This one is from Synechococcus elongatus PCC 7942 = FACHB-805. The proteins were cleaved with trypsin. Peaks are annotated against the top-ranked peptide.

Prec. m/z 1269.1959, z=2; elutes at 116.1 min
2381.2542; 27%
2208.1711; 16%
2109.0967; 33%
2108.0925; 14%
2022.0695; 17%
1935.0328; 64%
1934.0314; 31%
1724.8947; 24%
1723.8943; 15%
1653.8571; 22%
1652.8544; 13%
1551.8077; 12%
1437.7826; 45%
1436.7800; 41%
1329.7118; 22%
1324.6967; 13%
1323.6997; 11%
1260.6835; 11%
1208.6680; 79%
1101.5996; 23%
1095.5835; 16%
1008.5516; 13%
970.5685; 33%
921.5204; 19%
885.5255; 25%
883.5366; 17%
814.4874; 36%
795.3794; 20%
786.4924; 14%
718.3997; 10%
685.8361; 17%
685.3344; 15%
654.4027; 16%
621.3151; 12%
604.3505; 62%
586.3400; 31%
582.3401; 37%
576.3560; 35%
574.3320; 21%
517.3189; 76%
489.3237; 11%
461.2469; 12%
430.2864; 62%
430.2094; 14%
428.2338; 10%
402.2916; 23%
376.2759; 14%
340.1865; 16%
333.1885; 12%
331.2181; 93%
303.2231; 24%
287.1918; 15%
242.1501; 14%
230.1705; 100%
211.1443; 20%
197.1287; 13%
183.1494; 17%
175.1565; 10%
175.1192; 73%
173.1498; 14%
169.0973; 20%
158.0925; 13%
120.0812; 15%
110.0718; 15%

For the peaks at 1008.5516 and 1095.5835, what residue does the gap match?
The two peaks differ by 87.0319; this matches serine (S), residue mass 87.0320.

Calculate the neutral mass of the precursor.
2536.377 Da, calculated as (m/z − 1.00728) × 2.

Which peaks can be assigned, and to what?
175.1192: y1
582.3401: y4
921.5204: y7
1008.5516: y8
1095.5835: y9
1208.6680: y10
1323.6997: y11
1436.7800: y12
1551.8077: y13
1652.8544: y14
1723.8943: y15
1934.0314: y17
2108.0925: y19
331.2181: b1
430.2864: b2
517.3189: b3
604.3505: b4
814.4874: b6
885.5255: b7
1101.5996: b9
1329.7118: b11
158.0925: y1-NH3
586.3400: b4-H2O
303.2231: a1
402.2916: a2
489.3237: a3
576.3560: a4
786.4924: a6
1260.6835: precursor-NH3(2+)
183.1494: int. PL-CO
211.1443: int. PL
340.1865: int. PLE
120.0812: immonium F
230.1705: tag ion
1324.6967: y11 13C
1437.7826: y12 13C
1653.8571: y14 13C
1724.8947: y15 13C
1935.0328: y17 13C
2109.0967: y19 13C

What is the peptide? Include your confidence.
[TMT6plex]-TVSSPLATDLDLSSPLEFFLR, probability 99%

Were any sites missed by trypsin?
Missed cleavages: none.

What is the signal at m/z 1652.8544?
At m/z 1652.8544 the ion is y14, which denotes the last 14 residues (TDLDLSSPLEFFLR), charge 1+.